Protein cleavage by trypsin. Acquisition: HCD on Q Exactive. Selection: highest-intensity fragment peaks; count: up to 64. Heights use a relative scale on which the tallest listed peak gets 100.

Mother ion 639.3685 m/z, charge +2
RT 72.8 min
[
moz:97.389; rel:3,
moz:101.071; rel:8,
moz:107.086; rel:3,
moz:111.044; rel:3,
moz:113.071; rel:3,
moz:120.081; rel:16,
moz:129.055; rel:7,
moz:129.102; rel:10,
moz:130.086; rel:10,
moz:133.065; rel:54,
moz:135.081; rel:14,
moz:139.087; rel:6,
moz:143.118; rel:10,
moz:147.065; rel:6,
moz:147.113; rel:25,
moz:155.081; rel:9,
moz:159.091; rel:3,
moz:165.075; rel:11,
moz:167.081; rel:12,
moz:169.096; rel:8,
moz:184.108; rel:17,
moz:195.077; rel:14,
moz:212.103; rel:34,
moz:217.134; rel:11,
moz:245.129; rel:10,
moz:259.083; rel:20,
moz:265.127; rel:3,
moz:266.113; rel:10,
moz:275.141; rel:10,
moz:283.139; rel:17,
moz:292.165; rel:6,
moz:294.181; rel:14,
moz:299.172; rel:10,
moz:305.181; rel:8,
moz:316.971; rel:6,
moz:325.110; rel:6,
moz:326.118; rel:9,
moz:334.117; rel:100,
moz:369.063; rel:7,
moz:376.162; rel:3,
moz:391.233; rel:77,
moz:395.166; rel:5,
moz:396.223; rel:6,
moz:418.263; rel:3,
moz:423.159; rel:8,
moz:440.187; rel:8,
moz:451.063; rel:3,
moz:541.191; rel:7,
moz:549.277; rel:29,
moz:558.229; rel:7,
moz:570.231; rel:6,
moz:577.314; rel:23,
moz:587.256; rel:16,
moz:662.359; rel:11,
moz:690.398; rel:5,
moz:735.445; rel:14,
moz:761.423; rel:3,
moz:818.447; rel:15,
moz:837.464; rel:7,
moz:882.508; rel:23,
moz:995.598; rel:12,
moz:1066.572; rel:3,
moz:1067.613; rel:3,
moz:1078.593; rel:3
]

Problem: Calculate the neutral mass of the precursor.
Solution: 1276.722 Da, obtained as 2 × (m/z − 1.00728).

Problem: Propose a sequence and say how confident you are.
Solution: NPAIFGFLLSAK - 99%

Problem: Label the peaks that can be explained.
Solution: b2 at 212.103 | y1 at 147.113 | y8 at 882.508 | a2 at 184.108 | b3 at 283.139 | F immonium at 120.081 | b2-NH3 at 195.077 | y7 at 735.445 | y9 at 995.598 | y1-H2O at 129.102 | b3-NH3 at 266.113 | y1-NH3 at 130.086 | y3 at 305.181 | b4 at 396.223 | y4 at 418.263 | b3-H2O at 265.127

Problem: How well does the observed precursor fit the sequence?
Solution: We calculate m/z 639.3663, so the error is +3.5 ppm.